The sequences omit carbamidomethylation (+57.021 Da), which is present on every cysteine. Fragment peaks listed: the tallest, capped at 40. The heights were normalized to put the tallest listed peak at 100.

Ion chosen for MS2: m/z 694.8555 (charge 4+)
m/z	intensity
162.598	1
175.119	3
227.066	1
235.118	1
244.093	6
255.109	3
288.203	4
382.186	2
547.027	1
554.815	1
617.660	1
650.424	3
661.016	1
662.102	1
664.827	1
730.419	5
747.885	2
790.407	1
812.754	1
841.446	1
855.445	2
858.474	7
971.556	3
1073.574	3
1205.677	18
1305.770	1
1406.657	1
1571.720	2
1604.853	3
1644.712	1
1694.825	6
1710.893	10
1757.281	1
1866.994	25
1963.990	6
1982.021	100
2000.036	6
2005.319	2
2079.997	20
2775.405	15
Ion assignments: 175.119 y(1), 288.203 y(2), 730.419 y(6), 858.474 y(7), 971.556 y(8), 554.815 y(9)^2+, 1205.677 y(10), 1604.853 y(13), 244.093 b(2), 1571.720 b(13), 841.446 y(7)-NH3, 227.066 b(2)-NH3
Best candidate: DQVEKESDLQHYVPHLQNNTILR
Probability: 90%
Molecular formula: C120H190N36O40
Mass error: -0.4 ppm
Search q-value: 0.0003
Source protein: Eukaryotic translation initiation factor 3 subunit A (LOC113112887, A0A6P6QM27)
Stretches of unproven order: D1-Q2, V3-Q10, H11-V13, N18-I21

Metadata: Species: Carassius carassius. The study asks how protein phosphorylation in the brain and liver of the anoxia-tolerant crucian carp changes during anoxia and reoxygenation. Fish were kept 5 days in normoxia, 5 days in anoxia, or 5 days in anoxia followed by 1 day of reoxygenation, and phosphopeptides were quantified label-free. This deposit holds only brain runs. Recorded for this sample: material: brain; extract: phosphopeptides (TiO2 enrichment). Digestion: trypsin. The spectra were recorded on Q Exactive.